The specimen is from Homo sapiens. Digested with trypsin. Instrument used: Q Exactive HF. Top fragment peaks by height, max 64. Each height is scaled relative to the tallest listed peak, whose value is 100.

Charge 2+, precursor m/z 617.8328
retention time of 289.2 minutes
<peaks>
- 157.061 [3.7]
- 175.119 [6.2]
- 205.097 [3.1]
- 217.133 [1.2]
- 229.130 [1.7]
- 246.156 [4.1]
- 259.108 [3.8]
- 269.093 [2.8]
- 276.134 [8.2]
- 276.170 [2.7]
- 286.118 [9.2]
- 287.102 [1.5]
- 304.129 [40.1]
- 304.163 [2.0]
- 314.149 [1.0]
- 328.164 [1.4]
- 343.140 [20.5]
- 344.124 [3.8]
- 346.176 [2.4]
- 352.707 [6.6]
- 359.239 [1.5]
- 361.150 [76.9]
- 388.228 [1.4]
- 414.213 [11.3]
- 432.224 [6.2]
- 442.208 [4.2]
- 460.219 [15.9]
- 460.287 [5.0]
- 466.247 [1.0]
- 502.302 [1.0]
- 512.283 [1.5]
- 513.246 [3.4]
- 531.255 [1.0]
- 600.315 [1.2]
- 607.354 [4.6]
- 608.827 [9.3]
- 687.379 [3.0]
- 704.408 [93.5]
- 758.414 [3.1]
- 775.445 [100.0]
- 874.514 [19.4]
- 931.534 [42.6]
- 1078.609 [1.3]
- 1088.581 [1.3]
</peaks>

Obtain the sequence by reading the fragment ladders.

The precursor has m/z 617.8328 and charge 2+, which gives a neutral mass of 1233.651 Da.

Here is the y series, read from the C-terminus and starting from water plus a proton (19.018):
y1 175.119: +156.101 = R
y2 246.156: +71.037 = A
y3 359.239: +113.083 = L/I
y4 460.287: +101.048 = T
y5 607.354: +147.067 = F
y6 704.408: +97.054 = P
y7 775.445: +71.037 = A
y8 874.514: +99.069 = V
y9 931.534: +57.020 = G
y10 1078.609: +147.075 = F
From the end of the y ladder to the whole peptide (MH+): 156.05 = Q with the terminal +27.99

b series from the N-terminal end, starting value H+ (1.007):
b1 157.061: +156.054 = Q with the terminal +27.99
b2 304.129: +147.068 = F
b3 361.150: +57.021 = G
b4 460.219: +99.069 = V
b5 531.255: +71.036 = A

The assignment is (+27.99)-QFGVAPFTIAR, and calculation gives its mass as 1233.651 Da. The mass differences alone cannot distinguish L from I.

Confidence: 0.85
Explained peaks:
m/z 775.45: y7
m/z 704.41: y6
m/z 361.15: b3
m/z 931.53: y9
m/z 304.13: b2
m/z 343.14: b3-H2O
m/z 874.51: y8
m/z 460.22: b4
m/z 608.83: parent-H2O++
m/z 286.12: b2-H2O
m/z 276.13: a2
m/z 352.71: y6++
m/z 175.12: y1
m/z 432.22: a4
m/z 460.29: y4
m/z 607.35: y5
m/z 442.21: b4-H2O
m/z 246.16: y2
m/z 344.12: b3-NH3
m/z 157.06: b1
m/z 513.25: b5-H2O
m/z 205.10: int(FG)
m/z 758.41: y7-NH3
m/z 687.38: y6-NH3
m/z 346.18: int(PFT)
m/z 304.16: int(FGV)
m/z 229.13: y2-NH3
m/z 287.10: b2-NH3
m/z 359.24: y3
m/z 388.23: y7++
m/z 328.16: int(PFT-H2O)
m/z 1078.61: y10
m/z 531.26: b5